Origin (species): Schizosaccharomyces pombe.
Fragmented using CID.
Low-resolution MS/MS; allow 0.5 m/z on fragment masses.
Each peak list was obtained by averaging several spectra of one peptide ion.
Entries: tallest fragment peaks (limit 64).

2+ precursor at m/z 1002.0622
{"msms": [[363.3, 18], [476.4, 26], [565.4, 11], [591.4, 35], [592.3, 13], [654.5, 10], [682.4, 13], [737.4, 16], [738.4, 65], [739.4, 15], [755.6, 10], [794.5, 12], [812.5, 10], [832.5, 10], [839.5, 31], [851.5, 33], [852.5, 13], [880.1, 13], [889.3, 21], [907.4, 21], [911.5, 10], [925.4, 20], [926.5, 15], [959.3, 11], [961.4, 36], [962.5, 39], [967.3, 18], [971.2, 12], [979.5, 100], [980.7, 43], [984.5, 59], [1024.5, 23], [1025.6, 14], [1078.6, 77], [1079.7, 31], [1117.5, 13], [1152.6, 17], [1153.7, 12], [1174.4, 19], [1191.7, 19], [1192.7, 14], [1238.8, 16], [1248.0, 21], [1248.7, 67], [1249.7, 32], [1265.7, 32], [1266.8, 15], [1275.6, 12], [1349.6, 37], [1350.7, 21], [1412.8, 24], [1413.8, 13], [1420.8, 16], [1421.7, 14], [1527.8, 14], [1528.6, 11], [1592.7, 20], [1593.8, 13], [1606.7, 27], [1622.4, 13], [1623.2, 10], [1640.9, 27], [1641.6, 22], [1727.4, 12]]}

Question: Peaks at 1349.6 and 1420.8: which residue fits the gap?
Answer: The observed gap, 71.2, agrees with the residue mass of alanine (A), 71.0.

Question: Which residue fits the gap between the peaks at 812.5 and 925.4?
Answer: Observed difference: 112.9. Matching residue: leucine or isoleucine (L/I). Residue mass: 113.1.

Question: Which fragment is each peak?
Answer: 363.3 y(3) +STR | 476.4 y(4) +L | 591.4 y(5) +D | 738.4 y(6) +F | 851.5 y(7) +I | 979.5 y(8) +Q | 1078.6 y(9) +V | 1191.7 y(10) +L | 1248.7 y(11) +G | 1349.6 y(12) +T | 1420.8 y(13) +A | 1592.7 y(15) +GD | 832.5 y(16)^2 +A | 654.5 b(7) | 812.5 b(9) +TG | 925.4 b(10) +L | 1024.5 b(11) +V | 1152.6 b(12) +Q | 1265.7 b(13) +I | 1412.8 b(14) +F | 1527.8 b(15) +D | 1640.9 b(16) +L | 962.5 y(8)-NH3 | 880.1 y(17)-H2O^2 | 565.4 b(6)-H2O | 737.4 b(8)-H2O | 794.5 b(9)-H2O | 592.3 y(5) isotope | 739.4 y(6) isotope | 852.5 y(7) isotope | 926.5 b(10) isotope | 1025.6 b(11) isotope | 1079.7 y(9) isotope | 1153.7 b(12) isotope | 1192.7 y(10) isotope | 1249.7 y(11) isotope | 1266.8 b(13) isotope | 1350.7 y(12) isotope | 1413.8 b(14) isotope | 1421.7 y(13) isotope | 1593.8 y(15) isotope

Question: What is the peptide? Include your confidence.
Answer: LLLAGDATGLVQIFDLSTR
Confidence: confident, 99%
Runners-up: -